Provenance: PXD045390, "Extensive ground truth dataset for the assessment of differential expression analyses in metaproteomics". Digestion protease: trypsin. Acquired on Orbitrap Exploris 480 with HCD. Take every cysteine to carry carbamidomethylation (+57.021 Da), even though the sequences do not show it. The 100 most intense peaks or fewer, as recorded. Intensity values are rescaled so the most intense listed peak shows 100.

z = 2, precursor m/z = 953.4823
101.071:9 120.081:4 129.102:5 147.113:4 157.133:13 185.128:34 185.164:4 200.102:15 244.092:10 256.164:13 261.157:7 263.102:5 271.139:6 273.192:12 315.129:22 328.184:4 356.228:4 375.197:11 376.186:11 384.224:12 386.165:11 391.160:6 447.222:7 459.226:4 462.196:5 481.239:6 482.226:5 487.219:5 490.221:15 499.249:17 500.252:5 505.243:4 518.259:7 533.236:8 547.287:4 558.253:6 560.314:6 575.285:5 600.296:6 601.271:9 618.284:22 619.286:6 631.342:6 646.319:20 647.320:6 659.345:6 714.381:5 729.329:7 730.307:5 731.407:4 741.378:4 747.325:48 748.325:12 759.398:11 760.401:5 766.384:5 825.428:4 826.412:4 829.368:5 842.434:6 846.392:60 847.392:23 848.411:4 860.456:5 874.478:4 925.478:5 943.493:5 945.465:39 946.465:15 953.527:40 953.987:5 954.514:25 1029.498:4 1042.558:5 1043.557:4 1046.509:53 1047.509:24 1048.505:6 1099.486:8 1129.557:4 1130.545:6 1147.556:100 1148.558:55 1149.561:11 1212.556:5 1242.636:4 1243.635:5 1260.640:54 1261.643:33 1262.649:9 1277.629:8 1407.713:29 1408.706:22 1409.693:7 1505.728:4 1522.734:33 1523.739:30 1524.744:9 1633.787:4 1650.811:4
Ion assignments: 147.113 = y(1), 261.157 = y(2), 375.197 = y(3), 490.221 = y(4), 618.284 = y(5), 747.325 = y(6), 846.392 = y(7), 945.465 = y(8), 1046.509 = y(9), 1147.556 = y(10), 1260.640 = y(11), 1407.713 = y(12), 1522.734 = y(13), 185.128 = b(2), 256.164 = b(3), 384.224 = b(4), 499.249 = b(5), 646.319 = b(6), 759.398 = b(7), 860.456 = b(8), 129.102 = y(1)-H2O, 730.307 = y(6)-NH3, 829.368 = y(7)-NH3, 1129.557 = y(10)-H2O, 1242.636 = y(11)-H2O, 481.239 = b(5)-H2O, 482.226 = b(5)-NH3, 842.434 = b(8)-H2O, 943.493 = b(9)-H2O, 1042.558 = b(10)-H2O, 157.133 = a(2), 356.228 = a(4), 731.407 = a(7), 200.102 = internal AQ, 244.092 = internal QD, 263.102 = internal DF, 271.139 = internal AAQ, 315.129 = internal AQD, 328.184 = internal VVE, 376.186 = internal DFL, 386.165 = internal AAQD, 391.160 = internal QDF, 462.196 = internal AQDF, 101.071 = immonium Q, 120.081 = immonium F, 500.252 = b(5) 13C, 619.286 = y(5) 13C, 647.320 = b(6) 13C, 748.325 = y(6) 13C, 760.401 = b(7) 13C, 847.392 = y(7) 13C, 946.465 = y(8) 13C, 1043.557 = b(10)-H2O 13C, 1047.509 = y(9) 13C, 1048.505 = y(9) 13C2, 1148.558 = y(10) 13C, 1149.561 = y(10) 13C2, 1243.635 = y(11)-H2O 13C, 1261.643 = y(11) 13C, 1262.649 = y(11) 13C2, 1408.706 = y(12) 13C, 1523.739 = y(13) 13C, 1524.744 = y(13) 13C2
First choice: LAAQDFLTTVVEQDNNK
Assignment confidence: secure, 99%
Theoretical neutral mass: 1904.9480 Da; Precursor error: +1.1 ppm; Observed mass: 1904.950 Da